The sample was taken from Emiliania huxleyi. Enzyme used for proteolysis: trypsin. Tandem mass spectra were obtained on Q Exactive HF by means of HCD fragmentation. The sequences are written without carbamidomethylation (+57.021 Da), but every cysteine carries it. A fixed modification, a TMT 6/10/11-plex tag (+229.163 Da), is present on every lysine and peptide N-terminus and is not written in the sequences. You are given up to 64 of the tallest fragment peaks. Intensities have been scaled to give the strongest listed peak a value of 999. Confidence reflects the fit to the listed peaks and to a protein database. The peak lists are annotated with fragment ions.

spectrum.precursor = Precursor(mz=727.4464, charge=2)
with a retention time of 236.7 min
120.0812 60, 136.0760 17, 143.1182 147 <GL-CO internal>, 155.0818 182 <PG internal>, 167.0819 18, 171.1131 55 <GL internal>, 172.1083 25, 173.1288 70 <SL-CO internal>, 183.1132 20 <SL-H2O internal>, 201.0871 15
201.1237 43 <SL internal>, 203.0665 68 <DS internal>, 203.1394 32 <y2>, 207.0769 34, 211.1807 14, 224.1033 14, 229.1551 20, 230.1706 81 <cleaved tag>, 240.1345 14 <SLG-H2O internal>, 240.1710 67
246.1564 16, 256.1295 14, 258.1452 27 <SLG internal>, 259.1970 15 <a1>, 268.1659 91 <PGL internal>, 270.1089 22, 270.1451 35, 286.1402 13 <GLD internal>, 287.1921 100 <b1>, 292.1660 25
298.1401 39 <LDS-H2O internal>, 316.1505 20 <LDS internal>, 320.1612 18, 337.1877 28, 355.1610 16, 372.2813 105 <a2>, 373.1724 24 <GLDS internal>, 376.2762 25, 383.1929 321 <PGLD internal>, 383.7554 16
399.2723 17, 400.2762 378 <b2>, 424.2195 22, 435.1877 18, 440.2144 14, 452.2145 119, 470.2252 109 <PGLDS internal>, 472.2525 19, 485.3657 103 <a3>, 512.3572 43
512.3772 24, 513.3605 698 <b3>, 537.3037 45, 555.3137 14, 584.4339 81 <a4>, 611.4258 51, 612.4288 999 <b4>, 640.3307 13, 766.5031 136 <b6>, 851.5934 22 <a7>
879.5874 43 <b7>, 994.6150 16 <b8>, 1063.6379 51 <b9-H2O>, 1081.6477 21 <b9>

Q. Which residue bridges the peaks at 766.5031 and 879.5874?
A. The residue mass of leucine or isoleucine (L/I) is 113.0841, which matches the gap of 113.0843.

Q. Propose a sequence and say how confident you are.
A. GLIVPGLDSLGIA
Chance of being right: 0.90
Alternatives: GLIVPGLDSLGLA (0.10)

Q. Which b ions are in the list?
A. b1, b2, b3, b4, b6, b7, b8 and b9.